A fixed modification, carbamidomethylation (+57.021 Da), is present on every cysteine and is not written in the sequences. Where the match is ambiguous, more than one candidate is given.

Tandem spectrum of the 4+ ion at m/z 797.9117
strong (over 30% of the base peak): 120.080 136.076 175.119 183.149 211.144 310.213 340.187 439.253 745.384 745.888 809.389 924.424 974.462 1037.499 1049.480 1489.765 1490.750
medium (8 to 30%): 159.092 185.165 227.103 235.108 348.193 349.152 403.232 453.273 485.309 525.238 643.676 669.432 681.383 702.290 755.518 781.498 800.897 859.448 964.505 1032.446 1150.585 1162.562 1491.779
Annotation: none
Putative peptide: none found
Measured neutral mass: 3187.618 Da

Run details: For digestion, trypsin was used. Recorded on Q Exactive.